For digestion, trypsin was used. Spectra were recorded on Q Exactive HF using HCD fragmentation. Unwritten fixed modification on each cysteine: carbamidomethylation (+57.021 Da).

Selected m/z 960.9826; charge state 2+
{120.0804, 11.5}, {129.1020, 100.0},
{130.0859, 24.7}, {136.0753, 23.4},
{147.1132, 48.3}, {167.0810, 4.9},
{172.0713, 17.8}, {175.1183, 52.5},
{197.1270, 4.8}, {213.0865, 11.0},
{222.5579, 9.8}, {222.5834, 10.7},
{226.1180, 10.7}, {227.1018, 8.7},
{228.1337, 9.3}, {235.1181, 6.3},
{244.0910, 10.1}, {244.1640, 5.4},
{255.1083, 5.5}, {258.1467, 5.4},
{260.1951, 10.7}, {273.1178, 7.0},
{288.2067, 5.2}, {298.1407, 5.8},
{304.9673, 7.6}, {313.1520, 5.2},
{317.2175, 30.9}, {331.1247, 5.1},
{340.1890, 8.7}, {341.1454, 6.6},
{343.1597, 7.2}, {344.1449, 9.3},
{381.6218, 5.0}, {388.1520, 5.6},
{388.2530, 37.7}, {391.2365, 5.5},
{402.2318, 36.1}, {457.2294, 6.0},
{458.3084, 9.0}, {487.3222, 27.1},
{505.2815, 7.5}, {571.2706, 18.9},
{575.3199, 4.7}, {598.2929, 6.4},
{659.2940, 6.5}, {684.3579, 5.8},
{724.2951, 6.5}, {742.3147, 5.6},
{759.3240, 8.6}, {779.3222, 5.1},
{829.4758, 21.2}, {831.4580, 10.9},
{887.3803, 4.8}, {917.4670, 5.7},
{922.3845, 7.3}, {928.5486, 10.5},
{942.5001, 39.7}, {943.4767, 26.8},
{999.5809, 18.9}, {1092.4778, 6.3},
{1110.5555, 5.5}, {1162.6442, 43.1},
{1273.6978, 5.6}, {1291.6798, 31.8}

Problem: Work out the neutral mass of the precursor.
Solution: It is 1919.951 Da, since (m/z − 1.00728) × 2 gives that value.

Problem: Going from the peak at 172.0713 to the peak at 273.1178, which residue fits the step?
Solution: The residue matching the gap of 101.0465 is threonine (T), residue mass 101.0477.

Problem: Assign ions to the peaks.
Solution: [(147.1132, "y1 +K"), (260.1951, "y2 +I"), (317.2175, "y3 +G"), (388.2530, "y4 +A"), (487.3222, "y5 +V"), (829.4758, "y8 +NEV"), (928.5486, "y9 +V"), (999.5809, "y10 +A"), (1162.6442, "y11 +Y"), (1291.6798, "y12 +E"), (172.0713, "b2 +GN"), (273.1178, "b3 +T"), (388.1520, "b4 +D"), (759.3240, "b7 +NKE"), (922.3845, "b8 +Y"), (1092.4778, "b10 +AV"), (129.1020, "y1-H2O"), (130.0859, "y1-NH3"), (1273.6978, "y12-H2O"), (255.1083, "b3-H2O"), (659.2940, "b12-H2O++"), (228.1337, "int VAG"), (244.0910, "int NE"), (331.1247, "int NTD"), (343.1597, "int VNE"), (136.0753, "imm Y")]

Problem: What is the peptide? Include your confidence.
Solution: GNTDNKEYAVNEVVAGIK (99%)

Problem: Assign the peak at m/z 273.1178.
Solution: m/z 273.1178 = b3; the first 3 residues (GNT), charge 1+.

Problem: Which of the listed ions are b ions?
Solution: b2, b3, b4, b7, b8 and b10.

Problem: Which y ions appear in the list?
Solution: y1, y2, y3, y4, y5, y8, y9, y10, y11 and y12.